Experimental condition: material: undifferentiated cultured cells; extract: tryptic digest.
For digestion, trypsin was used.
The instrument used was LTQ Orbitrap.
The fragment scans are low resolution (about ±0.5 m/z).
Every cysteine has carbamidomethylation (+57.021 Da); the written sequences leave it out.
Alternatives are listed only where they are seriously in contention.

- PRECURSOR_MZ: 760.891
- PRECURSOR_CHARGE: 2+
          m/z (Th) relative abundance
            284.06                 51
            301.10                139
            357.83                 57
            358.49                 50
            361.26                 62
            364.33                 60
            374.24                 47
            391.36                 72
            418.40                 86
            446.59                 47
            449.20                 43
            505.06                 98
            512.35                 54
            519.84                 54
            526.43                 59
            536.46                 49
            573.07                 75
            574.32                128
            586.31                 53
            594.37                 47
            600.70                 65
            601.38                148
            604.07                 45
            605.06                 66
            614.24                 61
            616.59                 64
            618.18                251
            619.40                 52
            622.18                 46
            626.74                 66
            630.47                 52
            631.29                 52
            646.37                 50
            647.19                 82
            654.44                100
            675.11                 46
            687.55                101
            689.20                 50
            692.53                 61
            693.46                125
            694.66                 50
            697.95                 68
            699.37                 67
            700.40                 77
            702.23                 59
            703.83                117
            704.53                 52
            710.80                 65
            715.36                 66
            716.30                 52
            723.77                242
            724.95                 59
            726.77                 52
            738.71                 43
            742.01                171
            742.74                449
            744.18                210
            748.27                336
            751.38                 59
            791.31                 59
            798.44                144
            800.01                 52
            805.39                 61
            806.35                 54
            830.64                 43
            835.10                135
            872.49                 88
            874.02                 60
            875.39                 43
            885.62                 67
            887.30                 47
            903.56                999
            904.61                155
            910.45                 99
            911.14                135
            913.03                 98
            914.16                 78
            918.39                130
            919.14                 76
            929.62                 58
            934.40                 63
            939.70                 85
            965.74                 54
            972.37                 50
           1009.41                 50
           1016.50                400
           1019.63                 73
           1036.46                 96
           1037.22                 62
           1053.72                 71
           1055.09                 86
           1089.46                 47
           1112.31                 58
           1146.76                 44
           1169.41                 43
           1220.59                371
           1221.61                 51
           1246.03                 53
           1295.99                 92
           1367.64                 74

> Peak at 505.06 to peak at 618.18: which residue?
A gap of 113.12 fits leucine or isoleucine (L/I), residue mass 113.08.

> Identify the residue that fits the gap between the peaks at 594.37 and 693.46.
The step is 99.09; valine (V) has residue mass 99.07 and matches it.

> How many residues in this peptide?
Residues: 14.

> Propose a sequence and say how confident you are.
* NWGFLPLVDSGSTK (0.99)

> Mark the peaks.
594.37 -> y6+, 693.46 -> y7+, 903.56 -> y9+, 1016.50 -> y10+, 1220.59 -> y12+, 703.83 -> y13++, 301.10 -> b2+, 505.06 -> b4+, 618.18 -> b5+, 715.36 -> b6+, 374.24 -> y4-H2O+, 284.06 -> b2-NH3+, 601.38 -> b5-NH3+, 910.45 -> b8-NH3+, 694.66 -> y7+ M+1, 904.61 -> y9+ M+1, 1221.61 -> y12+ M+1

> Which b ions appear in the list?
b2, b4, b5 and b6.